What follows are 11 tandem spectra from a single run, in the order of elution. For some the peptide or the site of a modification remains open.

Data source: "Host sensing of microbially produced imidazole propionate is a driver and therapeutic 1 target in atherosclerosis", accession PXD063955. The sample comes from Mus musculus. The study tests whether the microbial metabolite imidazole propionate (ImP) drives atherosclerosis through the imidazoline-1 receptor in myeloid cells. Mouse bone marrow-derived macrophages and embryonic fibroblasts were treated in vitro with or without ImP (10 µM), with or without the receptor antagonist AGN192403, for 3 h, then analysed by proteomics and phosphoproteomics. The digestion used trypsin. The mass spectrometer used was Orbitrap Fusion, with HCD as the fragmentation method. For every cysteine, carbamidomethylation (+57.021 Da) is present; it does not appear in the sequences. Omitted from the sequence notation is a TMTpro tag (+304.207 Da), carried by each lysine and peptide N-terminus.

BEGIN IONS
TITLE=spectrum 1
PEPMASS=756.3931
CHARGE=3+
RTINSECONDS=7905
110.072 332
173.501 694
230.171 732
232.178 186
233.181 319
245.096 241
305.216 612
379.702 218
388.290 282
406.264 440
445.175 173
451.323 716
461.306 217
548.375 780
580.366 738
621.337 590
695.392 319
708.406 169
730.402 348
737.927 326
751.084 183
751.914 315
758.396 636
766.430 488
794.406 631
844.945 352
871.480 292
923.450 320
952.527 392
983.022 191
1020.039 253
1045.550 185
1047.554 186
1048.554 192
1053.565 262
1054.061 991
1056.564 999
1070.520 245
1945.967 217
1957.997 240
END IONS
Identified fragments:
imm(H) 110.072
whole tag 305.216
b4^2 379.702
internal PM[Oxidation]AE 445.175
y1 451.323
b2 461.306
y2 548.375
b3 621.337
y3 708.406
a4 730.402
b4 758.396
b5 871.480
y5 952.527
Proposed peptide: GVCHIPM[Oxidation]AEPFCPK
Match probability: 0.99
Chemical formula: C88[13C]14H161N21[15N]4O26S3
Cleavages seen: 8 of 13
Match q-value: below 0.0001
Species: Mus musculus

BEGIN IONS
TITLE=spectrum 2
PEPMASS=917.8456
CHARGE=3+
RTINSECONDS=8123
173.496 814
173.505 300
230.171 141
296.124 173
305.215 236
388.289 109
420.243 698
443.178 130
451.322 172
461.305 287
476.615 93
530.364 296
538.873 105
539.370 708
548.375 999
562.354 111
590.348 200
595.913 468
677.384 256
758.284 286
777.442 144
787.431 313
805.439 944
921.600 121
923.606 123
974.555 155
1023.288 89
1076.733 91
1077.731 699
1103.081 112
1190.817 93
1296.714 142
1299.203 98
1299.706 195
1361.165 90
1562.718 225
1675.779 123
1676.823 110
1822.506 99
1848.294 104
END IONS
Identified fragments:
whole tag 305.215
internal PSEE 443.178
y1 451.322
y2-H2O 530.364
y4^2 539.370
y2 548.375
y5^2 595.913
b5-NH3 787.431
y12^2 974.555
y4 1077.731
y5 1190.817
Proposed peptide: NGLSQPSEEEADIPKPK
Match probability: 0.90
Chemical formula: C102[13C]21H202N24[15N]6O39
Cleavages seen: 5 of 16
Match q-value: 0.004
Species: Mus musculus

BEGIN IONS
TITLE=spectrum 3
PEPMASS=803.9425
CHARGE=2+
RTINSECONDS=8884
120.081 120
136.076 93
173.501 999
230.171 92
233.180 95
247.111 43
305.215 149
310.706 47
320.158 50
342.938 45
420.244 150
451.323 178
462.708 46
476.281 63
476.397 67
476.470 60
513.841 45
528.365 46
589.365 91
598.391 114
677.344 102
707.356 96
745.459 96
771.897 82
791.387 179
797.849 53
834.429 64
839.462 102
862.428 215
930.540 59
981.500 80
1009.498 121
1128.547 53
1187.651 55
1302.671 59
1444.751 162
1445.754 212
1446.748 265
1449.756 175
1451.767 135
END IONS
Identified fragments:
imm(F) 120.081
whole tag 305.215
b1 420.244
y1 451.323
y2 598.391
b4 677.344
y3 745.459
b5 791.387
a6 834.429
b6 862.428
y5 930.540
a7 981.500
b7 1009.498
y8 1187.651
Proposed peptide: DEGANAFFK
Match probability: 0.99
Chemical formula: C61[13C]14H113N13[15N]4O21
Cleavages seen: 6 of 8
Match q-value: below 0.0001
Species: Mus musculus

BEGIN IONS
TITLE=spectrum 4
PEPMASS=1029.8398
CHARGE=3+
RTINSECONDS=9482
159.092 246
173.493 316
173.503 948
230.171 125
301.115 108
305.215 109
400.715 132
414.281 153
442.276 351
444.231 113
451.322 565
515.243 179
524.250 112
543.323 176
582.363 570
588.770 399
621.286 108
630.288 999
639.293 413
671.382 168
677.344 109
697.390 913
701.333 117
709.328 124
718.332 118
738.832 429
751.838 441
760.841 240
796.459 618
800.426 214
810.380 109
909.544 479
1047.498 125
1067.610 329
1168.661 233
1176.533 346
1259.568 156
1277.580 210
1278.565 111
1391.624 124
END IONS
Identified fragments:
imm(W) 159.092
internal NGE 301.115
whole tag 305.215
b4^2 400.715
a1 414.281
b1 442.276
b5^2 444.231
y1 451.322
b6-H2O^2 515.243
b6^2 524.250
b2 543.323
y2 582.363
b7^2 588.770
b8-H2O^2 630.288
b8^2 639.293
b3 671.382
y3 697.390
b10-H2O^2 751.838
b10^2 760.841
y4 796.459
b4 800.426
b11^2 810.380
y5 909.544
b6 1047.498
y7 1067.610
y8 1168.661
b7 1176.533
b8-H2O 1259.568
b8 1277.580
Proposed peptide: HTQESCETWGVNGETGTLVDMK
Match probability: 0.99
Chemical formula: C118[13C]14H209N31[15N]4O45S2
Cleavages seen: 17 of 21
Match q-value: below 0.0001
Species: Mus musculus

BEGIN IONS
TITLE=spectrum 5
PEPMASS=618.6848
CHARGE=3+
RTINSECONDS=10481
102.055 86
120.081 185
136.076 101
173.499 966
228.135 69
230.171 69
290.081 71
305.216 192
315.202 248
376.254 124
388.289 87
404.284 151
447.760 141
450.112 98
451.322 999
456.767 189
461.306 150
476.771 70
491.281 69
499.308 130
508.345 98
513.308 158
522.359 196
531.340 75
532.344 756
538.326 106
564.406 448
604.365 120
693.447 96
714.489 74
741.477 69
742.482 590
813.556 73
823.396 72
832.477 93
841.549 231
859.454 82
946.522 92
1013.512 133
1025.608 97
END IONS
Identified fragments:
imm(E) 102.055
internal CE 290.081
whole tag 305.216
b1 404.284
internal CCE 450.112
y1 451.322
b2 461.306
b3 532.344
y2 564.406
y3 693.447
a5 714.489
b5 742.482
a6 813.556
b6 841.549
y5 1013.512
Proposed peptide: VGAPLVCCEIK
Match probability: 0.90
Chemical formula: C69[13C]14H142N16[15N]4O22S2
Cleavages seen: 8 of 10
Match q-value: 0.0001
Species: Mus musculus

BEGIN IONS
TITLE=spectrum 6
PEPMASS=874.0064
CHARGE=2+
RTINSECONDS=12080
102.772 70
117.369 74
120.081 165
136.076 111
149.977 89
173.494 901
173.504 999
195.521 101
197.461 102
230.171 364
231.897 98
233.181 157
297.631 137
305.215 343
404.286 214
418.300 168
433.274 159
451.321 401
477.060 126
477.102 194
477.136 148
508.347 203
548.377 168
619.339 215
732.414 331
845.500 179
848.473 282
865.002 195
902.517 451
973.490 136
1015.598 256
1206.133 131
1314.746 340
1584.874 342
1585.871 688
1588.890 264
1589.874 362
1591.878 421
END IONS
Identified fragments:
whole tag 305.215
b1 433.274
y1 451.321
y2 508.347
b5 845.500
precursor-H2O^2 865.002
y5 902.517
y9 1314.746
Proposed peptide: QLVEAHEQGK
Match probability: 0.90
Chemical formula: C64[13C]14H129N17[15N]4O23
Cleavages seen: 4 of 9
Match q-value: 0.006
Species: Mus musculus

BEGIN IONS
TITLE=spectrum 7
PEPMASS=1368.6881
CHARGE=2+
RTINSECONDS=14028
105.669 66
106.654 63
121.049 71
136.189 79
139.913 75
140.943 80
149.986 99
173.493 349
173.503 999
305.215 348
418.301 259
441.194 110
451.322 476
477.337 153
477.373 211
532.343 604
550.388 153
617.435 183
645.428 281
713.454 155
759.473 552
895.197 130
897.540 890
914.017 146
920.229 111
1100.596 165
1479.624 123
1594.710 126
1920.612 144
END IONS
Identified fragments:
whole tag 305.215
b1 418.301
y1 451.322
b2 532.343
y2 550.388
a3 617.435
b3 645.428
y3 713.454
b4 759.473
y5 897.540
b7 1100.596
Proposed peptide: LNINPEDGMADYSDPSYVK
Match probability: 0.99
Chemical formula: C108[13C]14H188N24[15N]4O40S
Cleavages seen: 9 of 18
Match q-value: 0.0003

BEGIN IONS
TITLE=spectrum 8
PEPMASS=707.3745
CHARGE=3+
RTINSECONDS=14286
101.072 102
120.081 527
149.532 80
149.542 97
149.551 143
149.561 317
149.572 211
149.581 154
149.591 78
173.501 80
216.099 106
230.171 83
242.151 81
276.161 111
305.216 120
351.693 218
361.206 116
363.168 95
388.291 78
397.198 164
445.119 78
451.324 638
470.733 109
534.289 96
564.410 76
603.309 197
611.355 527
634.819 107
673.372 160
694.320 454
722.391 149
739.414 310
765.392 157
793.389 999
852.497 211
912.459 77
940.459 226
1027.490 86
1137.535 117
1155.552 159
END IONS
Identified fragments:
imm(Q) 101.072
imm(F) 120.081
internal SQ 216.099
internal QL 242.151
whole tag 305.216
internal FSQ 363.168
y1 451.324
b2 534.289
y2 611.355
b3 694.320
y3-NH3 722.391
y3 739.414
a4 765.392
b4 793.389
y4 852.497
a5 912.459
b5 940.459
b6 1027.490
b7-H2O 1137.535
b7 1155.552
Proposed peptide: NDCVFSQLLQCK
Match probability: 0.99
Chemical formula: C79[13C]14H152N20[15N]4O27S2
Cleavages seen: 10 of 11
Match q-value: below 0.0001
Species: Mus musculus

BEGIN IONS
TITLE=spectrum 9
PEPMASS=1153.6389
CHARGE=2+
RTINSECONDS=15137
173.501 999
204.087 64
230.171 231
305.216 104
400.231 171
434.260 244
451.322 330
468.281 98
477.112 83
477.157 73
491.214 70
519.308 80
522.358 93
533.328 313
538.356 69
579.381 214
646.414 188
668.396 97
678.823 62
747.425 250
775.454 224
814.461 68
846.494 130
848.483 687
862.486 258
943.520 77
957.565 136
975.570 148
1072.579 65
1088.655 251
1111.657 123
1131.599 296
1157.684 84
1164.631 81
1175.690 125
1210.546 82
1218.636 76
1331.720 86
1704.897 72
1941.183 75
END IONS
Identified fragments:
whole tag 305.216
b1 434.260
y1 451.322
b2 533.328
y2 579.381
b3 646.414
b4 775.454
y5 848.483
b5 862.486
b6-H2O 957.565
b6 975.570
b7 1088.655
y8 1131.599
b8-H2O 1157.684
b8 1175.690
y9 1218.636
y10 1331.720
Proposed peptide: EVLESILSPGEPGDQK
Match probability: 0.99
Chemical formula: C89[13C]14H170N20[15N]4O34
Cleavages seen: 11 of 15
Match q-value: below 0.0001
Species: Mus musculus

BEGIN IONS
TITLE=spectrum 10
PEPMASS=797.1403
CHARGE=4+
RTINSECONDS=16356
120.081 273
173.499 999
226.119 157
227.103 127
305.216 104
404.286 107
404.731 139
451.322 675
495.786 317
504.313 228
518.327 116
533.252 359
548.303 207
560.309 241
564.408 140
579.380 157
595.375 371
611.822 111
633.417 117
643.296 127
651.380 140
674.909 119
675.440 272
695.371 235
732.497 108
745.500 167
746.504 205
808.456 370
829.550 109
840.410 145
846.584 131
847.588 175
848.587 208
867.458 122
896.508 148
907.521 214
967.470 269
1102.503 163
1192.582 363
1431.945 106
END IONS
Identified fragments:
imm(F) 120.081
whole tag 305.216
b2 504.313
y4 533.252
b3 651.380
b5 867.458
y8 967.470
y10 1192.582
Proposed peptide: AQFTDAGNLEPETSLDPQSFSLPTCR
Match probability: 0.60

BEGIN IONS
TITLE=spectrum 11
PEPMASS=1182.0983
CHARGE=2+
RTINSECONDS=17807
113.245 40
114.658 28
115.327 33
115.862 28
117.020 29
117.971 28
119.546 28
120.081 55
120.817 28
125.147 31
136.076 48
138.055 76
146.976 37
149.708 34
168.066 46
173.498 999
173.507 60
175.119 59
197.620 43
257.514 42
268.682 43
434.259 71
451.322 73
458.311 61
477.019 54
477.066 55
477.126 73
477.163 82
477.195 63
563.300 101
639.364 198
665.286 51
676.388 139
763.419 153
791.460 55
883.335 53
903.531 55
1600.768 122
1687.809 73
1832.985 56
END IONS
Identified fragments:
imm(F) 120.081
imm(Y) 136.076
y1 175.119
b1 434.259
b2 563.300
y5 639.364
b3 676.388
b4 763.419
y15 1600.768
y16 1687.809
Proposed peptide: EELSPASSGNAVYDFFIGR
Match probability: 0.90
Chemical formula: C100[13C]7H160N24[15N]2O34
Cleavages seen: 6 of 18
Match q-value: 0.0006
Species: Mus musculus